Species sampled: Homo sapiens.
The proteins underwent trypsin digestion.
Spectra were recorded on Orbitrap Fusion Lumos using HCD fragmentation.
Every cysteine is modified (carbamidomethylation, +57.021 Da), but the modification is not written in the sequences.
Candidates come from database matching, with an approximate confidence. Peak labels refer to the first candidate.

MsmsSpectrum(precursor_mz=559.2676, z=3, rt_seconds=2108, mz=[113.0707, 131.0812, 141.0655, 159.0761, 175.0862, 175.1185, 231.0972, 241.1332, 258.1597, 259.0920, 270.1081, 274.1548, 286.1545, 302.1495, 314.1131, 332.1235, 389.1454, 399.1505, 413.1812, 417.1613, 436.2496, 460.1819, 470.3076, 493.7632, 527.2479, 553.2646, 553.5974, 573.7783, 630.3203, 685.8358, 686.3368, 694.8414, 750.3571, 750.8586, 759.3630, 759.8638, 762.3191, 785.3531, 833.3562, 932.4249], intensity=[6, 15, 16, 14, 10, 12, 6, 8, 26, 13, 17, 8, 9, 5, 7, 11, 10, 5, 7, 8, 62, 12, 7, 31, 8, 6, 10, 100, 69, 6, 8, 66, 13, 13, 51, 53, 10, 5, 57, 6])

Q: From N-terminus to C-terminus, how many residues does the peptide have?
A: Length: 15 residues.

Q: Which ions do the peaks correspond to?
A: y1 (175.1185) | y4 (470.3076) | y8²⁺ (436.2496) | y9²⁺ (493.7632) | y10²⁺ (573.7783) | y11²⁺ (630.3203) | y12²⁺ (694.8414) | y13²⁺ (759.3630) | b2 (159.0761) | b4 (417.1613) | y12-H2O²⁺ (685.8358) | y13-H2O²⁺ (750.3571) | b2-H2O (141.0655) | b3-H2O (270.1081) | b4-H2O (399.1505) | a2 (131.0812) | prec-H2O³⁺ (553.2646) | prec-NH3³⁺ (553.5974) | internal TE (231.0972) | internal EE (259.0920) | internal ICN[+0.9840] (389.1454) | y12-H2O²⁺ iso1 (686.3368) | y13-H2O²⁺ iso1 (750.8586) | y13²⁺ iso1 (759.8638)

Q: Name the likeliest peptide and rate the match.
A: GTEEICN[+0.9840]GGMRPVVR
Estimated confidence: confident

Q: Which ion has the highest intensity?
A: m/z 573.7783 corresponds to y10²⁺, i.e. the last 10 residues (CNGGMRPVVR), charge 2+.

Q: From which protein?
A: Dual E2 ubiquitin-conjugating enzyme/E3 ubiquitin-protein ligase BIRC6 (BIRC6, Q9NR09), residues 1231 to 1245.

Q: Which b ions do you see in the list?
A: b2 and b4.

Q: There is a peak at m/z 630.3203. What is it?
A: Peak at m/z 630.3203, assigned y11²⁺: the last 11 residues (ICNGGMRPVVR), charge 2+.